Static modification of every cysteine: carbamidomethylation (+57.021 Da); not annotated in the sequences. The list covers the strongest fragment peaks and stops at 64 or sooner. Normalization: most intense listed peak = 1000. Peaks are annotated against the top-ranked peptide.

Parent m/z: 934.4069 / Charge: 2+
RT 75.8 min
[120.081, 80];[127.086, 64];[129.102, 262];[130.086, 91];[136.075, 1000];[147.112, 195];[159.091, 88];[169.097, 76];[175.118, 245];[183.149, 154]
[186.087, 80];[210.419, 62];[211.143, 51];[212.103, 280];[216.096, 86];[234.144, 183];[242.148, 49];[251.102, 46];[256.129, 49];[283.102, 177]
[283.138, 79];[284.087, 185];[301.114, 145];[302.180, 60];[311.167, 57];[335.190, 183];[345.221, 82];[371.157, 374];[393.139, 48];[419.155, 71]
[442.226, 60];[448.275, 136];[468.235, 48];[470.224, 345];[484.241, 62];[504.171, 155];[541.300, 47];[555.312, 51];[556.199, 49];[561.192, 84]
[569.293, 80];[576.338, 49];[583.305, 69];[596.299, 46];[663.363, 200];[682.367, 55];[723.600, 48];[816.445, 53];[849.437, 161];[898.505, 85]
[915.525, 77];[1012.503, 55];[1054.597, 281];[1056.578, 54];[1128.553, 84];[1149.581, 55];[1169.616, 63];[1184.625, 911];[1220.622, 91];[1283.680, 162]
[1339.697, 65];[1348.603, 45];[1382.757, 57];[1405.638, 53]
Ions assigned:
y1-H2O: 129.10
y1-NH3: 130.09
imm Y: 136.08
y1: 147.11
imm W: 159.09
b2: 186.09
y2: 234.14
b3-H2O: 283.10
b3-NH3: 284.09
b3: 301.11
y3: 335.19
internal GDYG: 393.14
y4: 448.28
b5-NH3: 504.17
b6-NH3: 561.19
y5: 576.34
y6: 663.36
y7: 849.44
y8: 1012.50
Possible peptides: {"QGDYGGYDYWSQLTSK": 0.99}
Mods: none
Molecular formula: C84H114N20O29
Precursor mass error: -3.6 ppm
Matched intensity: 41%
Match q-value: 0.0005
Protein match: CS domain-containing protein (PTTT1_LOCUS4428, A0A8J9SNE4)
Species: Phaeodactylum tricornutum
Residues the ladder does not order: Q1-G2, Y4-D8

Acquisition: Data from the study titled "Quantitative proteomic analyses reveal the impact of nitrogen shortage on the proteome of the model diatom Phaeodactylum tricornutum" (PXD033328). Organism: Phaeodactylum tricornutum. Sample conditions: strain: Pt1 CCMP2561; material: cells; time: 7 days. Protein cleavage by trypsin. For these measurements the instrument was Q Exactive HF and fragmentation was done by HCD.